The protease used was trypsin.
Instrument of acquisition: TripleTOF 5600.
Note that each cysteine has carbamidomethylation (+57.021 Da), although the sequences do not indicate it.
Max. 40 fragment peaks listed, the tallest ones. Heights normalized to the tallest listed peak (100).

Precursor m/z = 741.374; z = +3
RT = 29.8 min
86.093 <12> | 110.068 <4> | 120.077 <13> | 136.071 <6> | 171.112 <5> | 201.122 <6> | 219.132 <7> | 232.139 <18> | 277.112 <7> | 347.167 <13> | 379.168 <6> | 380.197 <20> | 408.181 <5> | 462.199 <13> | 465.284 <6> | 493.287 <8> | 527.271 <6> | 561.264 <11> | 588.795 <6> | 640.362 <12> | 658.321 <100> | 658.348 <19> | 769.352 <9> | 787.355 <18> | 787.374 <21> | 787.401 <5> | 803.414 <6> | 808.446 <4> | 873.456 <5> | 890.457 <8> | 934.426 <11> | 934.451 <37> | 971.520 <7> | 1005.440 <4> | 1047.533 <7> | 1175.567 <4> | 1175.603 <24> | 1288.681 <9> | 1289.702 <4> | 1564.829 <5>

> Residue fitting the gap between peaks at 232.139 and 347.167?
A difference of 115.028 is observed; it matches aspartate (D), residue mass 115.027.

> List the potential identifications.
IEHIFYSVADLFEPVDDGR
How sure: high

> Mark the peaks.
| m/z | ion |
|---|---|
| 232.14 | y2 |
| 347.17 | y3 |
| 462.20 | y4 |
| 561.26 | y5 |
| 658.32 | y6 |
| 787.36 | y7 |
| 934.43 | y8 |
| 380.20 | b3 |
| 803.41 | b6 |
| 890.46 | b7 |
| 1175.57 | b10 |
| 1288.68 | b11 |
| 769.35 | y7-H2O |
| 171.11 | internal-VA |